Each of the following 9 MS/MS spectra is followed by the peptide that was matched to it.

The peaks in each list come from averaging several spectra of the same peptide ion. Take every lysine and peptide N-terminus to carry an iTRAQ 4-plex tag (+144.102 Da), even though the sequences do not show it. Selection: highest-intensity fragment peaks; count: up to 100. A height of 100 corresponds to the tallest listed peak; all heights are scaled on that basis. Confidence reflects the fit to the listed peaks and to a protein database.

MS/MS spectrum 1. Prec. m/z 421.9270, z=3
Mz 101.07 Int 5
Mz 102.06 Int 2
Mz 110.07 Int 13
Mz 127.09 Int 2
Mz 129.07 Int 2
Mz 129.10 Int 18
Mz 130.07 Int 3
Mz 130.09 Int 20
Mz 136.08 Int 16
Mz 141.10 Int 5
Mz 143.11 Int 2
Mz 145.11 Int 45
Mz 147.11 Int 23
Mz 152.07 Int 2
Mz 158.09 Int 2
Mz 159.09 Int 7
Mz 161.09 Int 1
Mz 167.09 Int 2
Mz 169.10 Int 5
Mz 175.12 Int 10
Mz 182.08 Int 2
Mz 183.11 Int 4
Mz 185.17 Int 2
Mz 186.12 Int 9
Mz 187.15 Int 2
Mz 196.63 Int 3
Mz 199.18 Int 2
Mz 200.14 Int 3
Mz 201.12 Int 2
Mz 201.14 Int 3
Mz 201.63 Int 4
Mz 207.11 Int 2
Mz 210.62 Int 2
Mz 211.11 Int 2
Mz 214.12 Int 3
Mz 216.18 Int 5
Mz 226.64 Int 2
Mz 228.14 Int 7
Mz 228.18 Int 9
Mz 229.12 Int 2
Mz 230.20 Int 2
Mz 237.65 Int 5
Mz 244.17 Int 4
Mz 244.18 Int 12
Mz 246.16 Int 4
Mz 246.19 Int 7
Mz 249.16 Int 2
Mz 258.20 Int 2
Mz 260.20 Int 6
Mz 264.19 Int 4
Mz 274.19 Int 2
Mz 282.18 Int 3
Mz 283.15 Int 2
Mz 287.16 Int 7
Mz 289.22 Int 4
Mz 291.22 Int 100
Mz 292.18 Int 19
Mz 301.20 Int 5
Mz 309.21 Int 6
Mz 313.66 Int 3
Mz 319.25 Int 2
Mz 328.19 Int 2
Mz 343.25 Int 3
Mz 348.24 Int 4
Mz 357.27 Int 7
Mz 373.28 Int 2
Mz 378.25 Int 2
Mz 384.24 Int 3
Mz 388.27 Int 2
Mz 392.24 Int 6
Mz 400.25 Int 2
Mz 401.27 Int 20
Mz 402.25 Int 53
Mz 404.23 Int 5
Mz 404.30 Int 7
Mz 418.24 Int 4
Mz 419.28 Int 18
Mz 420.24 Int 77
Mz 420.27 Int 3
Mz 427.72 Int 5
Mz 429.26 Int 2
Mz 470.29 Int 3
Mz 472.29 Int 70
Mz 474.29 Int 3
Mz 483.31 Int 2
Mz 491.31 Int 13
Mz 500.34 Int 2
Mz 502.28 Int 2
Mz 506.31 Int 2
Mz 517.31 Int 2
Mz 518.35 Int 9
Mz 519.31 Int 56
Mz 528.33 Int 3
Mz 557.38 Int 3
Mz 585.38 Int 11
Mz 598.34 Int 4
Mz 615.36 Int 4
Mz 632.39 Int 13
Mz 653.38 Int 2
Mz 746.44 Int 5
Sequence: FQVLNVQK
Match probability: 0.99
Interpreted peaks: y1 291.22; b2 420.24; b3 519.31; y2-NH3 402.25; intact tag 145.11; y2-H2O 401.27; b1 292.18; y2 419.28; a3 491.31; b4 632.39; internal NV-CO 186.12; y3 518.35; internal QV 228.14; a2 392.24; b5 746.44; Q immonium 101.07; y2-NH3²⁺ 201.63; b4-NH3 615.36; a1 264.19; y6³⁺ 282.18; internal QV-CO 200.14; internal NV 214.12; y2 iso1 420.27; y1-NH3 274.19; b3-NH3 502.28; y3-H2O 500.34; y5³⁺ 249.16

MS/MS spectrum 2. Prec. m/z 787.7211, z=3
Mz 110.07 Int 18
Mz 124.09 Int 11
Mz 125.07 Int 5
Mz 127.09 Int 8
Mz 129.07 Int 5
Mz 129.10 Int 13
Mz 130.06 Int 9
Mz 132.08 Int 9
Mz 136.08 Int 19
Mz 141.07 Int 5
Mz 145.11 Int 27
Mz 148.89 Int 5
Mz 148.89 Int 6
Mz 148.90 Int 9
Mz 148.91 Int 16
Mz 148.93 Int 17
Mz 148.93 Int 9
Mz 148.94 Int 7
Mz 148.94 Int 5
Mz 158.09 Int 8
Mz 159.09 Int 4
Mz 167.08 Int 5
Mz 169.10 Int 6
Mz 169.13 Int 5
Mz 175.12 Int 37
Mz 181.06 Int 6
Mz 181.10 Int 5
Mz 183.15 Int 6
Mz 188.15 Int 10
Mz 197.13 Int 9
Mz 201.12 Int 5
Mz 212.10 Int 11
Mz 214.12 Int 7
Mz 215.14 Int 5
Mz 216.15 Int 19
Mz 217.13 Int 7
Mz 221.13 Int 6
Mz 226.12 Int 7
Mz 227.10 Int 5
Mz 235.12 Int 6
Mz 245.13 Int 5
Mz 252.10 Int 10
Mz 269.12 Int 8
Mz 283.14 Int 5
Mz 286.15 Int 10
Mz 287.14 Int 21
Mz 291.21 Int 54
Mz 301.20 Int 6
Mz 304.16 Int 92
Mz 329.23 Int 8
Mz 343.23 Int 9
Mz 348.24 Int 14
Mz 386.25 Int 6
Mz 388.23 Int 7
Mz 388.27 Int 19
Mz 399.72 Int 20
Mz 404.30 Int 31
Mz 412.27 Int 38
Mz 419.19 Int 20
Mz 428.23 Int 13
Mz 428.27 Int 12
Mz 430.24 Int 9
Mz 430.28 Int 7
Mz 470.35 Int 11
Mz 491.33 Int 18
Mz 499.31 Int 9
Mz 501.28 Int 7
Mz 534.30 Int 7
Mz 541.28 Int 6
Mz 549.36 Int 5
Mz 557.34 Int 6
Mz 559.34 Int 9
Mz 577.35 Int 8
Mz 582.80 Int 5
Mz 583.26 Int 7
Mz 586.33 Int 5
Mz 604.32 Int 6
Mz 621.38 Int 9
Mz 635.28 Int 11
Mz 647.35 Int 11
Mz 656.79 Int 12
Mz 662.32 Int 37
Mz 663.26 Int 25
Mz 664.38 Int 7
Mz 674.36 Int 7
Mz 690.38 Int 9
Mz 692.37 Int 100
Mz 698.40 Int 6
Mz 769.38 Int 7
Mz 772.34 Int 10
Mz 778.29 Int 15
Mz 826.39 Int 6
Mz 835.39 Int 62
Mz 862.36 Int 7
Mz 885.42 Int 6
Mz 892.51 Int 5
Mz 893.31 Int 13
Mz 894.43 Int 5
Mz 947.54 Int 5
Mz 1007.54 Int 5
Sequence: AITFDPFLFKDDEDDER
Match probability: 0.99
Interpreted peaks: b5 692.37; y2 304.16; y12²⁺ 835.39; b3-H2O 412.27; y1 175.12; intact tag 145.11; y5 663.26; y2-NH3 287.14; y3 419.19; b1 216.15; y6 778.29; y7 893.31; y9²⁺ 656.79; a1 188.15; y2-H2O 286.15; b4-H2O 559.34; internal IT-H2O 197.13; y1-NH3 158.09; b4 577.35; b2 329.23; internal PF-CO 217.13; a5 664.38; b3 430.28; b5-H2O 674.36; internal KD 388.23; y8²⁺ 583.26; y12-H2O²⁺ 826.39; internal IT 215.14; internal PF 245.13; a4 549.36; internal PFLFKD 892.51

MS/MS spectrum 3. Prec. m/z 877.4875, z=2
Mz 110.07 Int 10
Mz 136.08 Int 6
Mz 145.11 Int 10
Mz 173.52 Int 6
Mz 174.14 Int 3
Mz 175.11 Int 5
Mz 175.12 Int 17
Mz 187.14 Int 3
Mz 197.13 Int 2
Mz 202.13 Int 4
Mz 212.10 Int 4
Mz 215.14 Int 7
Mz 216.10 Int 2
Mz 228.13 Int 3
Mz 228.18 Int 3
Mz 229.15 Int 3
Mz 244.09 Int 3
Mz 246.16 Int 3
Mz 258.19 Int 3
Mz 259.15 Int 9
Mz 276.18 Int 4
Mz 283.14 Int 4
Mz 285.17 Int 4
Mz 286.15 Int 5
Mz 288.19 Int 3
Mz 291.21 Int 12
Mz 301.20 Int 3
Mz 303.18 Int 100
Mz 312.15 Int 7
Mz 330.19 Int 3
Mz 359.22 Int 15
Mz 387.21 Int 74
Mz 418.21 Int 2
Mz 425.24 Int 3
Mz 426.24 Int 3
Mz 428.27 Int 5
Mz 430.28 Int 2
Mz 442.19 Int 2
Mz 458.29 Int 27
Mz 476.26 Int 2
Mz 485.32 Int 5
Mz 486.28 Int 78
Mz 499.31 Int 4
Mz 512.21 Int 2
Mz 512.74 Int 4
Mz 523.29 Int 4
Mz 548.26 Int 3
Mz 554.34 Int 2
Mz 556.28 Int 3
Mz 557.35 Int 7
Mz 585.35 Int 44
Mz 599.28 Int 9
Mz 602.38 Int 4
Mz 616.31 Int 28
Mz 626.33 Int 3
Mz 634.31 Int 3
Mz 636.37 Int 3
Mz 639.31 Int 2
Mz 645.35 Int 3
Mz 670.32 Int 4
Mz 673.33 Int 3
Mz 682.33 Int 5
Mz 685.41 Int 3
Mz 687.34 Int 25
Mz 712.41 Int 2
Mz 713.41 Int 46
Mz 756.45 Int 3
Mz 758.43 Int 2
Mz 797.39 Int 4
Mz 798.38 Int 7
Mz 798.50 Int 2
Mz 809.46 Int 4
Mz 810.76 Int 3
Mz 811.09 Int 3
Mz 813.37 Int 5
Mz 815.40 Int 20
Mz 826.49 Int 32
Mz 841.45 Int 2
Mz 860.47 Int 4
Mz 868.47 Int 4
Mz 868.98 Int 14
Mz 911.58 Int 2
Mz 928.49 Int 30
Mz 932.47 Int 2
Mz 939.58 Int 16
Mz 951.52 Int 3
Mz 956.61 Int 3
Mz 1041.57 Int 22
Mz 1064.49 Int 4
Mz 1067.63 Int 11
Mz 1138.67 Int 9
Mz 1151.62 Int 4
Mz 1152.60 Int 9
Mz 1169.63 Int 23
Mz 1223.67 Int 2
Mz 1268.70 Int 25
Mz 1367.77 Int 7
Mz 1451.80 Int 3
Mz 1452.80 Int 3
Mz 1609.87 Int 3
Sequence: GGQVVQLLQAPTDQR
Match probability: 0.99
Interpreted peaks: y2 303.18; b4 486.28; b3 387.21; b6 713.41; b5 585.35; b7 826.49; y8 928.49; y5 616.31; a4 458.29; y6 687.34; y11 1268.70; y10 1169.63; y9 1041.57; y7 815.40; y1 175.12; b8 939.58; a3 359.22; prec-NH3²⁺ 868.98; b9 1067.63; intact tag 145.11; b10 1138.67; y10-NH3 1152.60; b2 259.15; y5-NH3 599.28; a5 557.35; y12 1367.77; y7-NH3 798.38; y2-NH3 286.15; y2-H2O 285.17; b1 202.13; y6-NH3 670.32; y10-H2O 1151.62; y7-H2O 797.39; internal QV 228.13; a1 174.14; internal DQ 244.09; a6 685.41; b13 iso1 1452.80; b13 1451.80; internal PTDQ 442.19; a7 798.50; a8 911.58; internal DQ-CO 216.10; y3 418.21

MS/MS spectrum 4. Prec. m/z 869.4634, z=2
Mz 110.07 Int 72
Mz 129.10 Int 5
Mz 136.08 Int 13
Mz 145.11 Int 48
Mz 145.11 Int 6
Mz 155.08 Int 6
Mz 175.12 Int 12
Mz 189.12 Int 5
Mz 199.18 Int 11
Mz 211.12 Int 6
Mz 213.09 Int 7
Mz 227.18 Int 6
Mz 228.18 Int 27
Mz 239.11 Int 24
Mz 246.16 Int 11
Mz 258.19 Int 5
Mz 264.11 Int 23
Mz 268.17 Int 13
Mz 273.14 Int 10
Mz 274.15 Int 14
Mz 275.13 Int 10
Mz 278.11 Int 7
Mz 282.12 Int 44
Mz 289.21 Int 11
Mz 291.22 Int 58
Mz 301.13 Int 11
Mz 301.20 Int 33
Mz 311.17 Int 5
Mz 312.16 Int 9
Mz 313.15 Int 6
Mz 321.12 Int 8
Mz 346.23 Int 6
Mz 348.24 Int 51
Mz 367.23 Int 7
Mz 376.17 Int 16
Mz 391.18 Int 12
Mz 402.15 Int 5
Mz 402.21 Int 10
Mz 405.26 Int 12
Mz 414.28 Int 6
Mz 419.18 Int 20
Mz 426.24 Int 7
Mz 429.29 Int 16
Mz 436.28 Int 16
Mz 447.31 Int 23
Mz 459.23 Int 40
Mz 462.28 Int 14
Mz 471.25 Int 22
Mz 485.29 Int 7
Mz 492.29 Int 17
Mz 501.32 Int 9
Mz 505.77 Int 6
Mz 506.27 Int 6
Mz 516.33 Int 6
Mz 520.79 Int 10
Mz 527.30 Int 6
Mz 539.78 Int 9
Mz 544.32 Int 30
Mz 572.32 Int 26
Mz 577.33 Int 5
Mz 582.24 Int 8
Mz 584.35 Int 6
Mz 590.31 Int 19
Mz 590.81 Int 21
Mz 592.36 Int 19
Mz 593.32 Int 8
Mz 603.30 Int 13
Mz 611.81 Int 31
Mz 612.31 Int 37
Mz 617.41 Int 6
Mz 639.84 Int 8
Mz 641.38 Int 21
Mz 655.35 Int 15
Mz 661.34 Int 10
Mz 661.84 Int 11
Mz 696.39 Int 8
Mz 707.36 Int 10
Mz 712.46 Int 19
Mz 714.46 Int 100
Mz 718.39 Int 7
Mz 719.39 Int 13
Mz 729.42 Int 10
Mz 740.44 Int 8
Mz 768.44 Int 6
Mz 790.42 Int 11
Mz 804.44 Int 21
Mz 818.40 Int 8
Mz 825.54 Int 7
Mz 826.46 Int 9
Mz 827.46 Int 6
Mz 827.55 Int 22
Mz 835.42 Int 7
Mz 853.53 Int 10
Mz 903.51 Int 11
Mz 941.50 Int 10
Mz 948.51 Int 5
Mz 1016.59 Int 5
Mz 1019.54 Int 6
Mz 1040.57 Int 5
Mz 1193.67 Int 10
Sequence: EQGIFAIQNMNGK
Match probability: 0.99
Interpreted peaks: y1 291.22; y2 348.24; intact tag 145.11; b3 459.23; a4 544.32; b4 572.32; b1 274.15; y3 462.28; b5 719.39; b6 790.42; a1 246.16; b7 903.51; y5 707.36; b2 402.21; y6-NH3 818.40; y4 593.32; y6 835.42; y8 1019.54; y7 948.51

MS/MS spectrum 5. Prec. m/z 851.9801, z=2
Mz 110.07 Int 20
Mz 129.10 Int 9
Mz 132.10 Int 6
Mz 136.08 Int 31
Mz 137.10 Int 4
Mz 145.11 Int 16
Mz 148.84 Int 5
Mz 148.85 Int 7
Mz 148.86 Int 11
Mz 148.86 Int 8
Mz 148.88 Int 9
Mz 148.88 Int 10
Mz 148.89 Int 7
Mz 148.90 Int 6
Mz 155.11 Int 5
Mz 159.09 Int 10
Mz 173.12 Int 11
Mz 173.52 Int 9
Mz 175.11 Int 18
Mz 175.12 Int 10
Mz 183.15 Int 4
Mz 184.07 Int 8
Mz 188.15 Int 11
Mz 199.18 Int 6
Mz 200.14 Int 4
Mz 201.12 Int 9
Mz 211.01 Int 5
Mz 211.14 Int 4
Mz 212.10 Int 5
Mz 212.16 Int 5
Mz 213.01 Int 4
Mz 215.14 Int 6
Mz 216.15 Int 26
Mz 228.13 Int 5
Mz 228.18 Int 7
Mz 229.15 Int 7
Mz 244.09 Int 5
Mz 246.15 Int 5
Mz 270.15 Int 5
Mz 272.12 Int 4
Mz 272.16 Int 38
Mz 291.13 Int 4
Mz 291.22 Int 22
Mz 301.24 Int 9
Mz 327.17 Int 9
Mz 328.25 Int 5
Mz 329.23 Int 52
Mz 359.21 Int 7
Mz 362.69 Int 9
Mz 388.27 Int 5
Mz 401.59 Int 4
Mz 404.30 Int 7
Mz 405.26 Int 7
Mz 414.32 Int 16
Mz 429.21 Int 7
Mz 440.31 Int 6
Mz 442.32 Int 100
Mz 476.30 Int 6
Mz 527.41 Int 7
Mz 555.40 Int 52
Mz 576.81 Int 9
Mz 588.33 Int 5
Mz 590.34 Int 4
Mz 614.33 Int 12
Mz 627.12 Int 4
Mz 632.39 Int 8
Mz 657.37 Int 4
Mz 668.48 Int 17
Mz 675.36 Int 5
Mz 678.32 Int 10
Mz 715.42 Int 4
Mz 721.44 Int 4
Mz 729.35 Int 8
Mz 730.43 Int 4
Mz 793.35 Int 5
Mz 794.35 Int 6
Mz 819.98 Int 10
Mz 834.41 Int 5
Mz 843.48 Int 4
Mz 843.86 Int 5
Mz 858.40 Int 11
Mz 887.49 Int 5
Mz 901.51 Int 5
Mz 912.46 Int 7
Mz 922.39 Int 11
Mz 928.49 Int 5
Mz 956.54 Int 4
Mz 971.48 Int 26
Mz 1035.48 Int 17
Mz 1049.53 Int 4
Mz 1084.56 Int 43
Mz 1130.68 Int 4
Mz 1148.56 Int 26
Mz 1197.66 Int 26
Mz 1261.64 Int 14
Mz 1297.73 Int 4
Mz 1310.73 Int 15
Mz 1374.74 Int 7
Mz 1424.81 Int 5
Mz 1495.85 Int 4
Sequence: AILIIIEDELM(+15.99)NR
Match probability: 0.99
Interpreted peaks: b3 442.32; b2 329.23; b4 555.40; y9-CH4SO 1084.56; y8-CH4SO 971.48; y10-CH4SO 1197.66; y9 1148.56; b1 216.15; b5 668.48; y8 1035.48; a3 414.32; intact tag 145.11; y11-CH4SO 1310.73; y10 1261.64; y5-CH4SO 614.33; a1 188.15; y7 922.39; y7-CH4SO 858.40; prec-CH4SO²⁺ 819.98; y1 175.12; y5 678.32; a2 301.24; y6-CH4SO 729.35; a4 527.41; y11 1374.74; y6 793.35

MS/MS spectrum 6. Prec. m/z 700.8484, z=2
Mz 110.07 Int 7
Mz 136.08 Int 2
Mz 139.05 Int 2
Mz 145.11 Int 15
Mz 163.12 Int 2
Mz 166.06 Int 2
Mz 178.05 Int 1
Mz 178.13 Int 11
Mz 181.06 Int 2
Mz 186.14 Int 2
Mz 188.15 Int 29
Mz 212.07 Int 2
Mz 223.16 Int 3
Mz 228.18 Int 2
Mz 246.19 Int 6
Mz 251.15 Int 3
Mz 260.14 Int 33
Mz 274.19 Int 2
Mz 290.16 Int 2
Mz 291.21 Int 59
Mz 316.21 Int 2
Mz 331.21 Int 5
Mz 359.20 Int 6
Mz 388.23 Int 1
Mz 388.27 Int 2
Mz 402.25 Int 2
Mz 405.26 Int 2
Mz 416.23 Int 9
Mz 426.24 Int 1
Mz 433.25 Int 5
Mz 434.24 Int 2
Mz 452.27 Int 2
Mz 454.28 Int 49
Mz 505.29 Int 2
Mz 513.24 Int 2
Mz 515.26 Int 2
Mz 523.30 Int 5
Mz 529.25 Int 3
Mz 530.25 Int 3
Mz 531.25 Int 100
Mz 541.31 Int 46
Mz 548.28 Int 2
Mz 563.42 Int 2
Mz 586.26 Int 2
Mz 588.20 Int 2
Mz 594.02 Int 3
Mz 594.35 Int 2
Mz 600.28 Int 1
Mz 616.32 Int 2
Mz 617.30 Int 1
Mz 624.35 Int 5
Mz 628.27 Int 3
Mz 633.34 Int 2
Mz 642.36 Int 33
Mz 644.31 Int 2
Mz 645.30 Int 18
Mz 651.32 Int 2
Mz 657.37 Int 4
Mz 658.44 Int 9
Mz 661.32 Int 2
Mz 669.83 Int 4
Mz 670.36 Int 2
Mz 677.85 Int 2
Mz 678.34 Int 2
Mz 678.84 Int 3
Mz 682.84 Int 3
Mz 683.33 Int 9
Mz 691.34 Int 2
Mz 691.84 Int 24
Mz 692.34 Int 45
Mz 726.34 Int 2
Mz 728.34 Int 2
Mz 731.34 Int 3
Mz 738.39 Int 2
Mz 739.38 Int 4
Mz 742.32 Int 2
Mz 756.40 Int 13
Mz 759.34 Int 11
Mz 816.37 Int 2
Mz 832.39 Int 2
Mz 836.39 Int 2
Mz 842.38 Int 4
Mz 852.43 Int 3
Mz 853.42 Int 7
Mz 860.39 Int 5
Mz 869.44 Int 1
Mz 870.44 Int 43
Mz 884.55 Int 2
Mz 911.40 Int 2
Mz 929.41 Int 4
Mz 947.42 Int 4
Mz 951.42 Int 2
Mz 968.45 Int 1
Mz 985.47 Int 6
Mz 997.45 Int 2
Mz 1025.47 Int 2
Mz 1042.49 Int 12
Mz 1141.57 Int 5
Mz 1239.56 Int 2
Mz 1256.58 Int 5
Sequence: DVGDNNTSYK
Match probability: 0.99
Interpreted peaks: b4 531.25; y1 291.21; y2 454.28; y3 541.31; prec-NH3²⁺ 692.34; y6 870.44; b1 260.14; y4 642.36; prec-H2O²⁺ 691.84; b5 645.30; intact tag 145.11; y5 756.40; y8 1042.49; b6 759.34; b3 416.23; y6-NH3 853.42; y7 985.47; b2 359.20; a2 331.21; y9 1141.57; y4-H2O 624.35; y3-H2O 523.30; b7 860.39; b8-H2O 929.41; b8 947.42; y5-NH3 739.38; b7-H2O 842.38; b5-NH3 628.27; a6 731.34; y6-H2O 852.43; b6-NH3 742.32; b4-H2O 513.24; y8-NH3 1025.47; Y immonium 136.08; y5-H2O 738.39; a7 832.39; y1-NH3 274.19; y7-NH3 968.45; a5 617.30; a3 388.23

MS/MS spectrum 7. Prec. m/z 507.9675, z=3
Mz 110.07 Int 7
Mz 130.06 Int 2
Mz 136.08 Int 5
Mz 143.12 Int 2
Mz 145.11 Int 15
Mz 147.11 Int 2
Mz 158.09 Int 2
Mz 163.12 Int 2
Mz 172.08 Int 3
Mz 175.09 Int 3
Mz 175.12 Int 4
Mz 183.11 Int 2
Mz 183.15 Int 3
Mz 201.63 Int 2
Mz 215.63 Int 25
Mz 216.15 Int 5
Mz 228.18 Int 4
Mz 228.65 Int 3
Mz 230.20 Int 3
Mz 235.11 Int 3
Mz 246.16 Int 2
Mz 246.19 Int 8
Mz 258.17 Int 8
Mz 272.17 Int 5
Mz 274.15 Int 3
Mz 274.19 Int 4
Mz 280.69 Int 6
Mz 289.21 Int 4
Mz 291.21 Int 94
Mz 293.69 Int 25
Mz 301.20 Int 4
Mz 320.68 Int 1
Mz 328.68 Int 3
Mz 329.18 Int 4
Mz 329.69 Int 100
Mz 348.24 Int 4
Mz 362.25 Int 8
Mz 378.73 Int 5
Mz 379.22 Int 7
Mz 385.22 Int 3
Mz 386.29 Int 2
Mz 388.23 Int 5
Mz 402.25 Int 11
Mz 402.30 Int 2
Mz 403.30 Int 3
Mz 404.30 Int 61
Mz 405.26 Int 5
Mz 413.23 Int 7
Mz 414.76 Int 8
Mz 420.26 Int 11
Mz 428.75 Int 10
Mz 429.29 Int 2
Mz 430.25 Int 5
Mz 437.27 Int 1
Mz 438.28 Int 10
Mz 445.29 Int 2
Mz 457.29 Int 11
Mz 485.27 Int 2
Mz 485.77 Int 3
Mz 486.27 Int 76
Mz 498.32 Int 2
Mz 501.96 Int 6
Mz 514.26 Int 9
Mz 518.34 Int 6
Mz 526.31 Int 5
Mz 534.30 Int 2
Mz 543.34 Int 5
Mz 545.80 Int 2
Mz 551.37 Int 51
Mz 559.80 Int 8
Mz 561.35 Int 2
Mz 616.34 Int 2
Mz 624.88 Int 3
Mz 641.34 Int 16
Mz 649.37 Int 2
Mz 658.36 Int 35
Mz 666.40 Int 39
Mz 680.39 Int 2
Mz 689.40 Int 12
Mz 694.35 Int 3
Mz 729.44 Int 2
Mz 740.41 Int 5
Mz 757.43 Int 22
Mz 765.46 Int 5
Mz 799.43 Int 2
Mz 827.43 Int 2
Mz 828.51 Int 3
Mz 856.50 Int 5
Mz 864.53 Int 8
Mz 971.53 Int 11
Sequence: ERLDVVDFLK
Match probability: 0.99
Interpreted peaks: b4²⁺ 329.69; y1 291.21; b7²⁺ 486.27; y2 404.30; y3 551.37; y4 666.40; b4 658.36; b2²⁺ 215.63; b5 757.43; b4-NH3 641.34; intact tag 145.11; b7 971.53; b6²⁺ 428.75; y6 864.53; b8²⁺ 559.80; b5²⁺ 379.22; b2-NH3 413.23; prec-H2O³⁺ 501.96; y5 765.46; b3-NH3 526.31; b5-NH3 740.41; b2 430.25; b3²⁺ 272.17; b3 543.34; b6 856.50; y1-NH3 274.19; b1 274.15; internal RLD 385.22; y9²⁺ 624.88; a6 828.51; y4-NH3 649.37; a5 729.44; b9²⁺ 616.34; a1 246.16; y2-H2O 386.29; b4-H2O²⁺ 320.68

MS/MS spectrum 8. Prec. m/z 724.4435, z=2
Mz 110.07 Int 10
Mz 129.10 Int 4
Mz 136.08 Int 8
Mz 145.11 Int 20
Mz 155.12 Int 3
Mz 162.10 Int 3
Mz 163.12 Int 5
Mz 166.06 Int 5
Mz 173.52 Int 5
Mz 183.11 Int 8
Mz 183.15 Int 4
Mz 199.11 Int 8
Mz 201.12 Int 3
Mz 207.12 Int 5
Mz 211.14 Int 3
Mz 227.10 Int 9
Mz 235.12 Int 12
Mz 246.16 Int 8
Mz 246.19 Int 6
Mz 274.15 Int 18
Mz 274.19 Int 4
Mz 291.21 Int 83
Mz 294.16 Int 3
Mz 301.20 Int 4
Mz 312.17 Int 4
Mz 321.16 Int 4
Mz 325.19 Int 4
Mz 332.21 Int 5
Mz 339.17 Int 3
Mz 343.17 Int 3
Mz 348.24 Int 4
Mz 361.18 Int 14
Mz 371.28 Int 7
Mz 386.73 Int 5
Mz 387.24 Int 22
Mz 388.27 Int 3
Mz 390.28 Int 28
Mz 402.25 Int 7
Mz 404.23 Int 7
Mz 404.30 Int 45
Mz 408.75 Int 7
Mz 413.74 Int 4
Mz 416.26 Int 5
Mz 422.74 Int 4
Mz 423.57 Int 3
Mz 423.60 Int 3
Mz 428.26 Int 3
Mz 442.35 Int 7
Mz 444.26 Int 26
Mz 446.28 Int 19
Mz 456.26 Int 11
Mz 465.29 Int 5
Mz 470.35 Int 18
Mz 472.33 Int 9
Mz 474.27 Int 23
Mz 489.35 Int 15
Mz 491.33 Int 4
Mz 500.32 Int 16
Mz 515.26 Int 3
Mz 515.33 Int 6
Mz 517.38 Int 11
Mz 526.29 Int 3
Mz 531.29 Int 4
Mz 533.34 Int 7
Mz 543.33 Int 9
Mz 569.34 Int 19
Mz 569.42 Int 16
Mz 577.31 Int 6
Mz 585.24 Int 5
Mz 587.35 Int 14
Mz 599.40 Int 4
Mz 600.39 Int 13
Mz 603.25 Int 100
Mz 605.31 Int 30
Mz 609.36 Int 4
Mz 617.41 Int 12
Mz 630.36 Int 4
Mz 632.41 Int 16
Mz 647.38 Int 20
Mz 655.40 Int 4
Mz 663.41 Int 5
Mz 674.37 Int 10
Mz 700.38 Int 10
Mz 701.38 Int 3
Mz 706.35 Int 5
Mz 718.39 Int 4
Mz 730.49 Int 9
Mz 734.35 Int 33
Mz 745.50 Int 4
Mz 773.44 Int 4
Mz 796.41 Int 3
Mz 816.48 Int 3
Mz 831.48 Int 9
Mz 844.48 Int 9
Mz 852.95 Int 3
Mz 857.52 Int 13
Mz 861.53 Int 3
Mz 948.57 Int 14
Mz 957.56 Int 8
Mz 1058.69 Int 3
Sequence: ELISMIQVVK
Match probability: 0.99
Interpreted peaks: y1 291.21; y2 390.28; b2 387.24; intact tag 145.11; b4-H2O 569.34; b1 274.15; b3 500.32; y3 489.35; b4 587.35; y7 948.57; y4-NH3 600.39; y4 617.41; b5-H2O 700.38; b6 831.48; y5 730.49; a3 472.33; a1 246.16; y4-H2O 599.40; b5 718.39; y1-NH3 274.19; b5-H2O iso1 701.38; y6 861.53

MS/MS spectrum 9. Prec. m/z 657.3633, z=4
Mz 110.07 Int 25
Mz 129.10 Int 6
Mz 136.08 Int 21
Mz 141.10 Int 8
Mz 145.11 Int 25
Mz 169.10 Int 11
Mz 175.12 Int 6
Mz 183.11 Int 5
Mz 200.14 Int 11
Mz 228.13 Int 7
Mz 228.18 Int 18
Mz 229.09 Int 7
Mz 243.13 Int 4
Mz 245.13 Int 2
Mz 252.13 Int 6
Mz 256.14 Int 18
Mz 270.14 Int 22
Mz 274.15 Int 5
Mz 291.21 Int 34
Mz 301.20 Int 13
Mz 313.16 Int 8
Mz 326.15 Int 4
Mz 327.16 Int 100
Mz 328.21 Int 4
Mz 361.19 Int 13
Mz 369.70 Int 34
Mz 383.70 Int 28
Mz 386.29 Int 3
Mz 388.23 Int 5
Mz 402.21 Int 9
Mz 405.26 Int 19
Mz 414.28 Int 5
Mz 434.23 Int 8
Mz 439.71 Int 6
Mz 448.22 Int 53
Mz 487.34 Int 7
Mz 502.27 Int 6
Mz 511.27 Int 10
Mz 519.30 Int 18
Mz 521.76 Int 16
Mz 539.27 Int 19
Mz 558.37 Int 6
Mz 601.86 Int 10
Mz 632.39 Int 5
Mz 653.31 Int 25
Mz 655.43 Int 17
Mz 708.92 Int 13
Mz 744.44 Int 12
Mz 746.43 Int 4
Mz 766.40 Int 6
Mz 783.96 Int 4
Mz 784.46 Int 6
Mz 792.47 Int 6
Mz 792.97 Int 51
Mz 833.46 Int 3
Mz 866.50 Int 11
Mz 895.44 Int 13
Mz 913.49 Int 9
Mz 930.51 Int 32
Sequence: EQHNIEFPATLKPSNINNK
Match probability: 0.99
Interpreted peaks: b4²⁺ 327.16; b6²⁺ 448.22; y12²⁺ 792.97; y1 291.21; y7 930.51; b5²⁺ 383.70; intact tag 145.11; b4 653.31; H immonium 110.07; b3²⁺ 270.14; b3 539.27; y2 405.26; y3 519.30; internal PATLK 655.43; b7²⁺ 521.76; y10²⁺ 708.92; b6 895.44; y11²⁺ 744.44; internal NI-CO 200.14; y13²⁺ 866.50; internal PA 169.10; y8²⁺ 601.86; a3 511.27; b2 402.21; y7-NH3 913.49; internal PA-CO 141.10; internal NN 229.09; internal TLK 487.34; internal NI 228.13; b5 766.40; y12-NH3²⁺ 784.46; b6-NH3²⁺ 439.71; y3-NH3 502.27; internal ATLK 558.37; y4 632.39; y2-NH3 388.23; b1 274.15; y12-H2O²⁺ 783.96; y5 746.43; internal IE 243.13; y6 833.46; internal LK 386.29; internal FP 245.13

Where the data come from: The sample analysed here came from Plasmodium falciparum. Note that fragmentation was by HCD.